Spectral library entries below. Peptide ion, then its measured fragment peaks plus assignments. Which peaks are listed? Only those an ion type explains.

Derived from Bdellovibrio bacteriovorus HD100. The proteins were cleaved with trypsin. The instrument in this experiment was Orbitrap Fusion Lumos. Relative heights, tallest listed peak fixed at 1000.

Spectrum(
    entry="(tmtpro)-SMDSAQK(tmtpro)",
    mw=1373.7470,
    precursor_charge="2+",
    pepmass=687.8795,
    peaks={305.214: (260, "intact tag"), 392.248: (361, "b1+"), 451.319: (559, "y1+"), 523.286: (158, "b2+"), 579.376: (408, "y2+"), 638.312: (1000, "b3+"), 650.413: (192, "y3+"), 678.876: (93, "p-H2O++"), 679.366: (134, "p-NH3++"), 725.345: (358, "b4+"), 737.447: (832, "y4+"), 768.388: (156, "a5+"), 796.380: (386, "b5+"), 852.470: (230, "y5+"), 896.446: (151, "a6+"), 924.439: (473, "b6+"), 983.515: (244, "y6+")}
)
Assignment confidence: 99%

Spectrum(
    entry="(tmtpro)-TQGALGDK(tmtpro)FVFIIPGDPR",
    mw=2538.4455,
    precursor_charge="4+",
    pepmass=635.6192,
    peaks={120.081: (359, "imm. F"), 272.171: (1000, "y2+"), 286.138: (72, "internal LGD"), 305.214: (231, "intact tag"), 534.324: (57, "b2+"), 541.275: (307, "y5+"), 591.343: (160, "b3+"), 605.355: (295, "internal GDK(tmtpro)"), 662.379: (489, "b4+"), 690.409: (264, "b8++"), 763.945: (193, "b9++"), 813.482: (116, "b10++"), 887.018: (134, "b11++"), 914.511: (163, "y8+")}
)
Assignment confidence: 99%

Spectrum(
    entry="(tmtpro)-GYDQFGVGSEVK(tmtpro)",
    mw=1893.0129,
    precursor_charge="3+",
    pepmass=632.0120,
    peaks={120.080: (243, "imm. F"), 305.214: (85, "intact tag"), 362.236: (44, "b1+"), 451.319: (1000, "y1+"), 525.301: (99, "b2+"), 550.388: (279, "y2+"), 640.325: (199, "b3+"), 679.430: (61, "y3+"), 766.463: (50, "y4+"), 768.383: (448, "b4+"), 915.453: (75, "b5+"), 972.472: (239, "b6+")}
)
Assignment confidence: 99%